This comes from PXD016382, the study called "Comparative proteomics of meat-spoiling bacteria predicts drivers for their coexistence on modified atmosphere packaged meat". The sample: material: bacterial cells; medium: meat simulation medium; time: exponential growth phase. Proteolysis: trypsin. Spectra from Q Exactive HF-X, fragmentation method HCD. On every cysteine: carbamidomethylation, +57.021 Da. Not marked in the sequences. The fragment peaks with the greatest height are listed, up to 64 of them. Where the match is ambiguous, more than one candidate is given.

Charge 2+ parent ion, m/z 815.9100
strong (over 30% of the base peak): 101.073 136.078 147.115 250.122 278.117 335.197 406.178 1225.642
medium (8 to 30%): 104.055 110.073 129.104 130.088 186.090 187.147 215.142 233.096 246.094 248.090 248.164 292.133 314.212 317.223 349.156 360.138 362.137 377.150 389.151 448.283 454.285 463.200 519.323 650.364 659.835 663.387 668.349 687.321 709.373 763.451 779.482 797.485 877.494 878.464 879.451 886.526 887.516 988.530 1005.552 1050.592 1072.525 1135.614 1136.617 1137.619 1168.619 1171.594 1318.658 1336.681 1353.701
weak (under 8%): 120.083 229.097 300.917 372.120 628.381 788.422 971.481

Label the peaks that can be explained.
250.12,a2
1225.64,y11
335.20,y3
136.08,imm(Y)
406.18,b3
101.07,imm(Q)
278.12,b2
147.12,y1
519.32,y5
877.49,y8
650.36,y6
1005.55,y9
668.35,y12-H2O^2
448.28,y4
1353.70,y12
129.10,y1-H2O
104.06,imm(M)
248.16,y2
1168.62,y10
292.13,internal YQ
763.45,y7
1336.68,y12-NH3
389.15,b3-NH3
463.20,b4
988.53,y9-NH3
130.09,y1-NH3
349.16,internal YQG
186.09,internal QG

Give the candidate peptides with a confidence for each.
NYQGYQNLMALSTK - high
Likely interfering peptide: TIVFVTHDMQEALK, charge 2, m/z 816.44; its peaks: b2 215.14, b3 314.21, y8 971.48, y9 1072.53, y10 1171.59, y11 1318.66